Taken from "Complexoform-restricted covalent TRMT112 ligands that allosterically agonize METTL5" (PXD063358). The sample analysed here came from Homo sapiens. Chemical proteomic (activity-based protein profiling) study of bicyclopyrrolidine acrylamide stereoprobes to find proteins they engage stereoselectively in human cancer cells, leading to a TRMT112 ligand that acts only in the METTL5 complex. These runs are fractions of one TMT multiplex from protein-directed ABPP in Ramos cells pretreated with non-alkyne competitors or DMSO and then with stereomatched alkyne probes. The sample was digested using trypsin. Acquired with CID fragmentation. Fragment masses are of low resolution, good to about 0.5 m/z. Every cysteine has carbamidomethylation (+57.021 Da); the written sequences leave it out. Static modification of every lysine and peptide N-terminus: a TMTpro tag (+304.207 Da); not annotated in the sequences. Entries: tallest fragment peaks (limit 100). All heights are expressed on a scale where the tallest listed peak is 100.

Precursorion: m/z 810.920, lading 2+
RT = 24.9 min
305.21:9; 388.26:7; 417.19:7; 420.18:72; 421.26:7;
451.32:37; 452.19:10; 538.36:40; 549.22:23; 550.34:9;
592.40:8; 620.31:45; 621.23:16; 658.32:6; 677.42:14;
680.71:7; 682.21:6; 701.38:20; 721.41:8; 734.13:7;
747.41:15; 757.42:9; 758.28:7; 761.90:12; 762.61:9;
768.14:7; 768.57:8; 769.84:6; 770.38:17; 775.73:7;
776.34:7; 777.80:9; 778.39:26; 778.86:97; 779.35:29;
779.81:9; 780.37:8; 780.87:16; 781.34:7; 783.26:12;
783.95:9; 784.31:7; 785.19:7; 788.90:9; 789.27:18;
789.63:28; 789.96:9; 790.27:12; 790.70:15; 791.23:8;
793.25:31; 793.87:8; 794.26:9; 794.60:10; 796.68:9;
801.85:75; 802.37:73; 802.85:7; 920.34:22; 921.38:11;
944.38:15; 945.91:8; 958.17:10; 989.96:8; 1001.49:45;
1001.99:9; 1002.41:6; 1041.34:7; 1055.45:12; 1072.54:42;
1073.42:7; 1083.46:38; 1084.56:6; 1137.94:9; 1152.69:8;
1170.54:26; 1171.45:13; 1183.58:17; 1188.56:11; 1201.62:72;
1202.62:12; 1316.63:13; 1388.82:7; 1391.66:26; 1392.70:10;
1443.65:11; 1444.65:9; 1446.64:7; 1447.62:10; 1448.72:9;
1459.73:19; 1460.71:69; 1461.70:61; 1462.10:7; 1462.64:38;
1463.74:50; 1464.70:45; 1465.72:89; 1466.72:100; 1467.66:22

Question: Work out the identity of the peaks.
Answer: prec-H2O 2+ at 801.85, b1 at 420.18, y8 at 1201.62, b3 at 620.31, y6 at 1001.49, y7 at 1072.54, y2 at 538.36, b7 at 1083.46, y1 at 451.32, a5 at 778.39, b8 at 1170.54, b2 at 549.22, b6 at 920.34, y3 at 701.38, y8-H2O at 1183.58, b3 isotope at 621.23, y5 at 944.38, b4 at 677.42, b8 isotope at 1171.45, a7 or y7-NH3 at 1055.45, y8 isotope at 1202.62, b6 isotope at 921.38, y1 isotope at 452.19, b2 isotope at 550.34, a3 or y8-H2O 2+ at 592.40, b1 isotope at 421.26, y7 isotope at 1073.42, b7 isotope at 1084.56

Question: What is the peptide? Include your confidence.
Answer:
1) DEAGENYSK | 0.99

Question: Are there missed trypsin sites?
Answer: No, none.

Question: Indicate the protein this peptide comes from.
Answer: Spermatid perinuclear RNA-binding protein (STRBP, Q96SI9), residues 67 to 75.

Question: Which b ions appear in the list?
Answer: b1, b2, b3, b4, b6, b7 and b8.